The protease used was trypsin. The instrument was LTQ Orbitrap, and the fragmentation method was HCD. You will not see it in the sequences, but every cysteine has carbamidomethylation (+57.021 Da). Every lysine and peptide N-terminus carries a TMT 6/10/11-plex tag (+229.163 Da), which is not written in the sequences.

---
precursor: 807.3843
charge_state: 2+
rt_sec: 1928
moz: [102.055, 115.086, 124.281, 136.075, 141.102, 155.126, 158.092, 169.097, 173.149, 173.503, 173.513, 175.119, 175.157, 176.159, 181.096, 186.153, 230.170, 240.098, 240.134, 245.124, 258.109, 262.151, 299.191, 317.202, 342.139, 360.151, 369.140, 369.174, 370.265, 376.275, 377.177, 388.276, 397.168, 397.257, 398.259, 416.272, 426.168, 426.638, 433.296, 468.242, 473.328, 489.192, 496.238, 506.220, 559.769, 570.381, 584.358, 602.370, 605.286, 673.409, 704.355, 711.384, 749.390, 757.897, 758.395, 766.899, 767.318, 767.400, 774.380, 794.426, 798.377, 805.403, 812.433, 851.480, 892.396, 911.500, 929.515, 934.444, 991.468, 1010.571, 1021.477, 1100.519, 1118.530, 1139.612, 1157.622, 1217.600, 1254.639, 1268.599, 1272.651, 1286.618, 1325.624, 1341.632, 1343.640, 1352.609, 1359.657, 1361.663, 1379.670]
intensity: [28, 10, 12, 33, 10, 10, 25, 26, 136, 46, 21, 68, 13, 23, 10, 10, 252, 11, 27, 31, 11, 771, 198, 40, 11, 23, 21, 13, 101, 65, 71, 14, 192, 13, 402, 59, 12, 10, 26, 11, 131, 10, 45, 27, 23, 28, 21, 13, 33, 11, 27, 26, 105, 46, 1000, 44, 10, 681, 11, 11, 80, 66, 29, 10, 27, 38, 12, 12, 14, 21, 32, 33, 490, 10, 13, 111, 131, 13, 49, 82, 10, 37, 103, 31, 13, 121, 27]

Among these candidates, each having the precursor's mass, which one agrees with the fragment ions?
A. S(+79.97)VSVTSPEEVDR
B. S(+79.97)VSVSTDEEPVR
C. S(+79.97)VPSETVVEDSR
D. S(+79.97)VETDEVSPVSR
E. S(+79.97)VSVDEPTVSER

Select C (S(+79.97)VPSETVVEDSR).

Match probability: 0.99
Ions assigned:
immonium E: 102.06
y_1-17: 158.09
y_1: 175.12
tag ion: 230.17
y_2-17: 245.12
y_2: 262.15
y_3-17: 360.15
a_1: 369.17
y_3: 377.18
b_1: 397.17
b_2-98: 398.26
a_2: 468.24
y_4-17: 489.19
b_2: 496.24
y_4: 506.22
y_10^2: 559.77
y_5: 605.29
y_6: 704.36
b_5-98: 711.38
parent-98^2: 758.40
parent-18^2: 798.38
y_7: 805.40
b_6-98: 812.43
b_6-18: 892.40
b_7-98: 911.50
y_8: 934.44
b_7-18: 991.47
b_8-98: 1010.57
y_9: 1021.48
y_10-18: 1100.52
y_10: 1118.53
b_9-98: 1139.61
y_11: 1217.60
b_10-98: 1254.64
b_10: 1352.61